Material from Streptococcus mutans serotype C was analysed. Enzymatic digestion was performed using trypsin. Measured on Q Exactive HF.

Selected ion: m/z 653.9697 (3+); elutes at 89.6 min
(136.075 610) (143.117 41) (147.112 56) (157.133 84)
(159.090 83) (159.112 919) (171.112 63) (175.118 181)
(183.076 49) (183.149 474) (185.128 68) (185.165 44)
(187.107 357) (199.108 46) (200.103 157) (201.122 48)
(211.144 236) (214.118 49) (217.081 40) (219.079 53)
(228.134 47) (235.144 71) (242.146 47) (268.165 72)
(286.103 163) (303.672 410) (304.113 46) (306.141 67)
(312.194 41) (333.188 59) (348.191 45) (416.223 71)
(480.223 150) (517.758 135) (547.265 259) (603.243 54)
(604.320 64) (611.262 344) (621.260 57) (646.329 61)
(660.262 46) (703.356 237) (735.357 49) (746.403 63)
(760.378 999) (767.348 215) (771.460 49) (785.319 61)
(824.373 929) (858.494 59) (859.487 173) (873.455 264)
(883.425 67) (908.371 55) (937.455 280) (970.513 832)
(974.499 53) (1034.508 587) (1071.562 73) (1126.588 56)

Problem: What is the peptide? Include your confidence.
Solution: SVDTSMGFTPLGGVMM(+15.99)GTR
Confidence: probable, 95%
Competing matches: none

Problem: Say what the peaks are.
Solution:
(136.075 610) [?] (143.117 41) [LG-CO internal] (147.112 56) [?] (157.133 84) [?]
(159.090 83) [?] (159.112 919) [a2] (171.112 63) [LG internal] (175.118 181) [y1]
(183.076 49) [?] (183.149 474) [PL-CO internal] (185.128 68) [?] (185.165 44) [?]
(187.107 357) [b2] (199.108 46) [TP internal] (200.103 157) [?] (201.122 48) [?]
(211.144 236) [PL internal] (214.118 49) [GGV internal] (217.081 40) [DT internal] (219.079 53) [SM internal]
(228.134 47) [LGG internal] (235.144 71) [?] (242.146 47) [?] (268.165 72) [PLG internal]
(286.103 163) [DTS-H2O internal] (303.672 410) [?] (304.113 46) [DTS internal] (306.141 67) [?]
(312.194 41) [TPL internal] (333.188 59) [y3] (348.191 45) [?] (416.223 71) [y4-CH4SO]
(480.223 150) [y4] (517.758 135) [y10^2+] (547.265 259) [y5-CH4SO] (603.243 54) [b6-H2O]
(604.320 64) [?] (611.262 344) [y5] (621.260 57) [b6] (646.329 61) [y6-CH4SO]
(660.262 46) [b7-H2O] (703.356 237) [y7-CH4SO] (735.357 49) [?] (746.403 63) [?]
(760.378 999) [y8-CH4SO] (767.348 215) [y7] (771.460 49) [?] (785.319 61) [?]
(824.373 929) [y8] (858.494 59) [?] (859.487 173) [?] (873.455 264) [y9-CH4SO]
(883.425 67) [?] (908.371 55) [b9-H2O] (937.455 280) [y9] (970.513 832) [y10-CH4SO]
(974.499 53) [?] (1034.508 587) [y10] (1071.562 73) [y11-CH4SO] (1126.588 56) [?]

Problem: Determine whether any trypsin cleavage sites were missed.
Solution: None.

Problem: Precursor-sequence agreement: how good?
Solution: Theoretical m/z = 653.9706, thus error = -1.4 ppm.